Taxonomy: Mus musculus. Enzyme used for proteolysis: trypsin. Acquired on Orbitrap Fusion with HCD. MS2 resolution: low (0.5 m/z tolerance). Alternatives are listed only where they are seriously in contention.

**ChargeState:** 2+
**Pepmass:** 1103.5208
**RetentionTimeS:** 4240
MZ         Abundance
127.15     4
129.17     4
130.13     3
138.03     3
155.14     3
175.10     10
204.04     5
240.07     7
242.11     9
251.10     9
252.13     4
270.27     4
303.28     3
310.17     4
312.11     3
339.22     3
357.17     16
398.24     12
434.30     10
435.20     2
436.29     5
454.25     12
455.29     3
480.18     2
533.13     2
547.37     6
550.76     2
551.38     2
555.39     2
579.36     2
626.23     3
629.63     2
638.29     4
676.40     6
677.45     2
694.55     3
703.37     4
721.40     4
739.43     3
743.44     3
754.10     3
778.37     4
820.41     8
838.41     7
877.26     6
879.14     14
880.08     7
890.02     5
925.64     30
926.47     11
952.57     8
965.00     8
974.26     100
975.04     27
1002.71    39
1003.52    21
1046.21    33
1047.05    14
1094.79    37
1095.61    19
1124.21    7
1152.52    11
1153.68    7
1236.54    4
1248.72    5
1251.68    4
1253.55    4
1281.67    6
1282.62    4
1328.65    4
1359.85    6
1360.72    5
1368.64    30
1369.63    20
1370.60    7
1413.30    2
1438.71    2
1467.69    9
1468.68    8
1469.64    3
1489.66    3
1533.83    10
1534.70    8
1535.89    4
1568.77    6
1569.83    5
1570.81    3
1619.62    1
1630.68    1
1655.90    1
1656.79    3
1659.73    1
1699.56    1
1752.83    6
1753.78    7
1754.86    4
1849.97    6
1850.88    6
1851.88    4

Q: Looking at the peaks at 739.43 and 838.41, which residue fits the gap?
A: The gap equals 98.98 and corresponds to valine (V), which has a residue mass of 99.07.

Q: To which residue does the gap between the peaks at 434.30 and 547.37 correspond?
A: A difference of 113.07 is observed; it matches leucine or isoleucine (L/I), residue mass 113.08.

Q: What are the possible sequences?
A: DSGPPPSTVSEAEFEEIMKR
Est. probability: 0.99

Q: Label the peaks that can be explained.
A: 175.10 -> y1 or a2, 242.11 -> b3-H2O, 303.28 -> y2, 339.22 -> b4-H2O, 357.17 -> b4, 434.30 -> y3, 435.20 -> y3 M+1, 436.29 -> b5-H2O, 454.25 -> b5, 455.29 -> b5 M+1, 547.37 -> y4, 551.38 -> b6, 638.29 -> b7, 676.40 -> y5, 677.45 -> y5 M+1, 721.40 -> b8-H2O, 739.43 -> b8, 820.41 -> b9-H2O, 838.41 -> b9, 925.64 -> y16++, 952.57 -> y7, 974.26 -> y17++, 1002.71 -> y18++, 1046.21 -> y19++, 1094.79 -> prec-H2O++, 1152.52 -> y9, 1153.68 -> y9 M+1, 1236.54 -> b13-H2O, 1281.67 -> y10, 1282.62 -> y10 M+1, 1368.64 -> y11, 1369.63 -> y11 M+1, 1467.69 -> y12, 1468.68 -> y12 M+1, 1568.77 -> y13, 1569.83 -> y13 M+1, 1655.90 -> y14, 1659.73 -> b16, 1752.83 -> y15, 1753.78 -> y15 M+1, 1849.97 -> y16, 1850.88 -> y16 M+1

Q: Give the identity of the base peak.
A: Ion y17++ is the peak at m/z 974.26: the last 17 residues (PPPSTVSEAEFEEIMKR), charge 2+.

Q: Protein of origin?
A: Cleavage and polyadenylation specificity factor subunit 7 (Cpsf7, Q8BTV2), residues 324 to 343.